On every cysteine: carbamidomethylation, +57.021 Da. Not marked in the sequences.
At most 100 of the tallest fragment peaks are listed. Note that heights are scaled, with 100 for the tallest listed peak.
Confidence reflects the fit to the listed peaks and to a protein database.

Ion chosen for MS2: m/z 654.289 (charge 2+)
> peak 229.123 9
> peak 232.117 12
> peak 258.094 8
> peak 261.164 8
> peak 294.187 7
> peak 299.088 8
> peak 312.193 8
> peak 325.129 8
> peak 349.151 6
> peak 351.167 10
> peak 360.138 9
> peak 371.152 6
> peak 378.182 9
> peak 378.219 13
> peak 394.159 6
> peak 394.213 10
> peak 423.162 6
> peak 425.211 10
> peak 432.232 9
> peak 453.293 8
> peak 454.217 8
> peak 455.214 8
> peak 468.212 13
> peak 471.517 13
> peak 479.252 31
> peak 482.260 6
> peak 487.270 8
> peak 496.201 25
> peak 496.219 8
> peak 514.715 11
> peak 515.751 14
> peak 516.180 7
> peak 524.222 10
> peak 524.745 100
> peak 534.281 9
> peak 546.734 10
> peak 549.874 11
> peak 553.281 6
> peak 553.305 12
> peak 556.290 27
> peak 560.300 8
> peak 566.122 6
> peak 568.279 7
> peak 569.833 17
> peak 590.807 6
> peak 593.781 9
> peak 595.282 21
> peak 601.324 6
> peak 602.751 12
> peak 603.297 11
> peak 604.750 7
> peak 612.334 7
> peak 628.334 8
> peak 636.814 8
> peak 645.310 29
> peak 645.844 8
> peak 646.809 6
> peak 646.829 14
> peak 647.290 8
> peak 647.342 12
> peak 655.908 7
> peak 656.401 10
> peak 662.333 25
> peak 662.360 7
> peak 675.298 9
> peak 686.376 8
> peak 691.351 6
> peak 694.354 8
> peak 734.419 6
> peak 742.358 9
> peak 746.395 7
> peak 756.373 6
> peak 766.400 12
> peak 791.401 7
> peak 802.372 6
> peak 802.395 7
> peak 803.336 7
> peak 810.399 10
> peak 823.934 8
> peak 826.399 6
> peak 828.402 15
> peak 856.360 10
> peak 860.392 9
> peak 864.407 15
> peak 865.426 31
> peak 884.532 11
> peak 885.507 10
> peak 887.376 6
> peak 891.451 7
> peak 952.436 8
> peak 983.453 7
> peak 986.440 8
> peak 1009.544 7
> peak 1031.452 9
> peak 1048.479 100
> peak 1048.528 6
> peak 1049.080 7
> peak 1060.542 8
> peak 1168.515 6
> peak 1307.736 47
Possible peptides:
#1 CVPCTHVFCK | good
Cleavages seen: 4 of 9; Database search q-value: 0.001; Measured neutral mass: 1306.563 Da; Order not fixed by the main ion series: C1-V2, P3-C4, T5-H6, F8-K10
Matched peaks: a2 = 232.117 | y3 = 454.217 | y8²⁺ = 524.745 | y4 = 553.281 | y6 = 791.401 | y8-NH3 = 1031.452 | y8 = 1048.479

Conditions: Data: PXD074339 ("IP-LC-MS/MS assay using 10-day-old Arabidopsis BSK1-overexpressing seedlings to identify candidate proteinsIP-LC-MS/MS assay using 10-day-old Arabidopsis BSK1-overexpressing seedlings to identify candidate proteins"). The specimen is from Arabidopsis thaliana. Protease used: trypsin. Instrument = timsTOF Pro; fragmentation = CID.